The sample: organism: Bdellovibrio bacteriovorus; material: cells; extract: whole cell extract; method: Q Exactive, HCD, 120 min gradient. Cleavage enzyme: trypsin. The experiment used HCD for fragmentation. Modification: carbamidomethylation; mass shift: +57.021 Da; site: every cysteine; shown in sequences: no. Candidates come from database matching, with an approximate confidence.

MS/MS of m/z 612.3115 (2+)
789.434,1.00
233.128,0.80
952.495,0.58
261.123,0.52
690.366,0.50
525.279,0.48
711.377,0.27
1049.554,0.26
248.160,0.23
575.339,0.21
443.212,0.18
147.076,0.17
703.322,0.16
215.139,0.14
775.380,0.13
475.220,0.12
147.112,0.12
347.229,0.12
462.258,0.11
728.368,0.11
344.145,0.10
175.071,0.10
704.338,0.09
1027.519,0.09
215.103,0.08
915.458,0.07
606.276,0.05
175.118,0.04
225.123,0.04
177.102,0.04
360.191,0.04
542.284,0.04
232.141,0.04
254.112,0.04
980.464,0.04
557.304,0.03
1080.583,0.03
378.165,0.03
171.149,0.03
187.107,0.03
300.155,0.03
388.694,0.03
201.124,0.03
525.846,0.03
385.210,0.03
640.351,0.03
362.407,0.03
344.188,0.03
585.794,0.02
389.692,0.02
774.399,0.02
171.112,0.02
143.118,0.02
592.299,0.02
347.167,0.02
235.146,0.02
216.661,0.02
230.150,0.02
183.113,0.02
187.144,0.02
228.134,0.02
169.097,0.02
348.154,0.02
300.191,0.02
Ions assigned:
  147.112 y1 +K
  248.160 y2 +T
  347.229 y3 +V
  462.258 y4 +D
  575.339 y5 +L
  690.366 y6 +D
  789.434 y7 +V
  952.495 y8 +Y
  1049.554 y9 +P
  525.279 y9++
  175.071 b2 +SS
  230.150 y2-H2O
  254.112 b3-H2O
  147.076 a2
  183.113 internal-VT-H2O
  187.107 internal-VD-CO
  201.124 internal-VT
  215.103 internal-VD
  233.128 internal-PY-CO
  261.123 internal-PY
  344.145 internal-DLD
  348.154 internal-SPY
  360.191 internal-PYV
  378.165 internal-YVD
  443.212 internal-VDLD
  475.220 internal-PYVD
Candidates: {"SSPYVDLDVTK": 0.99}
PTMs: none
Error: +0.3 ppm
Intensity explained: 75%
Cleavages seen: 9 of 10
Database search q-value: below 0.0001
From protein: Type II secretion system protein J (B9G79_10925, A0A1Z3N997)
Protein positions: 182-192
Organism: Bdellovibrio bacteriovorus
Stretches of unproven order: none